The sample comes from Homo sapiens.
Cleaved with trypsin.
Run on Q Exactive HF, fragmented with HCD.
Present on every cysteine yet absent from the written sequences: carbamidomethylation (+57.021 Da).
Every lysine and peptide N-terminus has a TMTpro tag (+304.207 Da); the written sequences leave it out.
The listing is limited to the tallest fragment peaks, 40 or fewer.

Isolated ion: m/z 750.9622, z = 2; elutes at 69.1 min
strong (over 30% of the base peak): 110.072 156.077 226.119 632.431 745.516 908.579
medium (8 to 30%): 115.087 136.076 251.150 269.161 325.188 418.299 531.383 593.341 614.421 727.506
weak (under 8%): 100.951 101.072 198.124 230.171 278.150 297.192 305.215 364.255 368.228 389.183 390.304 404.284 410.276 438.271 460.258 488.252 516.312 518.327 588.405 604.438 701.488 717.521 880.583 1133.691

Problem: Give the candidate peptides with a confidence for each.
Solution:
1) ILTIYPQVLH, probability 0.99

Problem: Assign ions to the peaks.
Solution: 156.077 [y1] | 908.579 [b5] | 745.516 [b4] | 632.431 [b3] | 226.119 [internal PQ] | 110.072 [imm. H] | 136.076 [imm. Y] | 418.299 [b1] | 269.161 [y2] | 727.506 [b4-H2O] | 325.188 [internal PQV] | 531.383 [b2] | 614.421 [b3-H2O] | 593.341 [y5] | 251.150 [y2-H2O] | 390.304 [a1] | 880.583 [a5] | 438.271 [internal PQVL] | 1133.691 [b7] | 305.215 [intact tag] | 198.124 [internal PQ-CO] | 368.228 [y3] | 717.521 [a4] | 389.183 [internal YPQ] | 101.072 [imm. Q] | 488.252 [internal YPQV] | 604.438 [a3]

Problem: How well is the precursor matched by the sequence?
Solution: The mass error is +4.1 ppm, as the calculated m/z is 750.9591.